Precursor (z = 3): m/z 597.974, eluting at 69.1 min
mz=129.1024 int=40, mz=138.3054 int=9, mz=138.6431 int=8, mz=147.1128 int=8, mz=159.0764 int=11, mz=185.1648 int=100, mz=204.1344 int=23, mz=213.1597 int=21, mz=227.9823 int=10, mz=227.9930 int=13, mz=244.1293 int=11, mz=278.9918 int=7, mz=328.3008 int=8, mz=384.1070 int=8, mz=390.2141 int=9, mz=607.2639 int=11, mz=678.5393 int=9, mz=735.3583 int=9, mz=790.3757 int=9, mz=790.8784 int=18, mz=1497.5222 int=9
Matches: {"VLSADDKTNIKNCWGK": "strong, 90%"}
Mods: none
Theoretical neutral mass: 1790.8985 Da
Share of listed intensity explained: 72%
Backbone bonds with an ion: 6 of 15
Measured neutral mass: 1790.900 Da
Residues whose order the peaks leave open: V1-L2, S3-I10, N12-C13
Fragment matches: {"147.1128": "y1", "204.1344": "y2", "390.2141": "y3", "607.2639": "y5", "735.3583": "y6", "790.3757": "y14++", "213.1597": "b2", "129.1024": "y1-H2O", "185.1648": "a2", "159.0764": "internal SA", "244.1293": "internal DK"}

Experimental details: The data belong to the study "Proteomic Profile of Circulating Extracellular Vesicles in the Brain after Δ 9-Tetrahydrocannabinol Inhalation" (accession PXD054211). The sample is from Rattus norvegicus. Proteolytic enzyme: trypsin. Spectrometer: Q Exactive HF-X.